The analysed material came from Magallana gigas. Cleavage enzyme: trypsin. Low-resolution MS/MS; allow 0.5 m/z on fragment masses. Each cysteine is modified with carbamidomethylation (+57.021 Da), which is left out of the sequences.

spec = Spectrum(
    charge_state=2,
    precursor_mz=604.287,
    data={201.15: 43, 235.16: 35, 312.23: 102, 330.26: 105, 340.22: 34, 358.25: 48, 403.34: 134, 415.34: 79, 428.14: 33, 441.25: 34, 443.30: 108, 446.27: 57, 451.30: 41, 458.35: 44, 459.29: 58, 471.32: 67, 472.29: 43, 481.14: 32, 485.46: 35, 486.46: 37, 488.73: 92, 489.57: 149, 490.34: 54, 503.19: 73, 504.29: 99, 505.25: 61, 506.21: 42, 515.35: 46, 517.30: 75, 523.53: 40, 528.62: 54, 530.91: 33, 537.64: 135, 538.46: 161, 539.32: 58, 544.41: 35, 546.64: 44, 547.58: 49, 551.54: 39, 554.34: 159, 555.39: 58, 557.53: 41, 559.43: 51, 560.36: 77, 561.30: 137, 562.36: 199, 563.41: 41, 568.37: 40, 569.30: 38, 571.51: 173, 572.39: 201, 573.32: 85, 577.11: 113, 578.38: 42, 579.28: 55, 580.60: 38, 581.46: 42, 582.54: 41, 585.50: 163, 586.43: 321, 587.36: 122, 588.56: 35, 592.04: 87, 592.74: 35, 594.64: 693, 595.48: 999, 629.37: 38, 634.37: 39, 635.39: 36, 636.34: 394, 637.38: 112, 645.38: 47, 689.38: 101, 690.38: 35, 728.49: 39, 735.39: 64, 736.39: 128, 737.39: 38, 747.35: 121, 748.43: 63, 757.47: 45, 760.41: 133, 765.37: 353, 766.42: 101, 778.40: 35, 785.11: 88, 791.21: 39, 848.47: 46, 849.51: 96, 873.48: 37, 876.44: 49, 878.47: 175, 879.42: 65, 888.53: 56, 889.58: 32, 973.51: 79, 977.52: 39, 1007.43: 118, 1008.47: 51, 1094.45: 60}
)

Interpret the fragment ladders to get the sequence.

A neutral mass of 1206.559 Da follows from the precursor at m/z 604.287 with charge 2+.

y ladder from the C-terminus, baseline water + proton = 19.018:
y2 235.16: +216.14 = a mass that would fit D + T, or E + S
y4 451.30: +216.14 = a mass that would fit D + T, or E + S
y5 579.28: +127.98 = K/Q
y6 636.34: +57.06 = G
y7 765.37: +129.03 = E
y8 878.47: +113.10 = L/I
y9 1007.43: +128.96 = E
y10 1094.45: +87.02 = S
Remaining mass between the last y ion and MH+: 113.12 = L/I

b ions in order from the N-terminus, measured from a proton (1.007):
b2 201.15: +200.14 = a mass that would fit A + E, or L/I + S, or T + V
b3 330.26: +129.11 = E
b4 443.30: +113.04 = L/I
b5 572.39: +129.09 = E
b6 629.37: +56.98 = G
b7 757.47: +128.10 = K/Q
b9 973.51: +216.04 = a mass that would fit D + T, or E + S
From the end of the b ladder to the whole peptide (MH+, less water): 216.05 = a mass that would fit D + T, or E + S

Together the steps give LSELEG(K/Q)<216.04><216.14>, with each open stretch written as its mass. I and L are not distinguished.

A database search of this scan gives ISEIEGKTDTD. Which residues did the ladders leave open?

216.04 = TD (calculated 216.075)
216.14 = TD (calculated 216.075)
Whole peptide: calculated 1206.562 Da, measured 1206.559.

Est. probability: 0.99
Fragment ions: 235.16 [y2]; 451.30 [y4]; 579.28 [y5]; 636.34 [y6]; 765.37 [y7]; 878.47 [y8]; 1007.43 [y9]; 504.29 [y9^2]; 1094.45 [y10]; 201.15 [b2]; 330.26 [b3]; 443.30 [b4]; 572.39 [b5]; 629.37 [b6]; 757.47 [b7]; 973.51 [b9]; 561.30 [y5-H2O]; 562.36 [y5-NH3]; 747.35 [y7-H2O]; 312.23 [b3-H2O]; 554.34 [b5-H2O]; 415.34 [a4]; 595.48 [prec-H2O^2]; 555.39 [b5-H2O+i]; 563.41 [y5-NH3+i]; 573.32 [b5+i]; 637.38 [y6+i]; 766.42 [y7+i]; 879.42 [y8+i]; 1008.47 [y9+i]